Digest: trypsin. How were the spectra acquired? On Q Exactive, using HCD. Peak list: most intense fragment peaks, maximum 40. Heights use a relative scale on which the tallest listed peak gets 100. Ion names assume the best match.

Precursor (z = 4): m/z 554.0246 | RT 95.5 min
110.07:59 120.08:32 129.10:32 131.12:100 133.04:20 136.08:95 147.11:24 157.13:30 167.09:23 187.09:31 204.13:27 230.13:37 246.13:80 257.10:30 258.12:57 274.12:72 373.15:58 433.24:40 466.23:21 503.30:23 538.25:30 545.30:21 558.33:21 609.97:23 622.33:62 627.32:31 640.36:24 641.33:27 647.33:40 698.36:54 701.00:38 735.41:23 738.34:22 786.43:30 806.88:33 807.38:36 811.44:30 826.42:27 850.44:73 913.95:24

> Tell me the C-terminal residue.
K (lysine).

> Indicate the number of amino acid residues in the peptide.
Residue count: 19.

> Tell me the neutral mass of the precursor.
That works out to 2212.069 Da: (m/z − 1.00728) × 4.

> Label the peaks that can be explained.
imm(H) at 110.07, y1-H2O at 129.10, imm(C(cam)) at 133.04, imm(Y) at 136.08, y1 at 147.11, y2 at 204.13, a2 at 246.13, b2 at 274.12, y4 at 433.24, y14³⁺ at 538.25, y5 at 627.32, y17³⁺ at 647.33, y6 at 698.36, y13²⁺ at 738.34, y14²⁺ at 806.88, y14²⁺+i at 807.38, y7 at 811.44, y16²⁺ at 913.95

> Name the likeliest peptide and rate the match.
1) LC(cam)LTLHNNEGSYLAH(cam)TQGK (confidence 90%)

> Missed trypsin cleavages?
No site was missed.

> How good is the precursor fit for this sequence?
m/z calculated: 554.0247. Resulting error: -0.1 ppm.

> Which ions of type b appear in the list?
b2.

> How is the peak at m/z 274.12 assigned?
The signal at m/z 274.12 corresponds to b2, namely the first 2 residues (LC), charge 1+.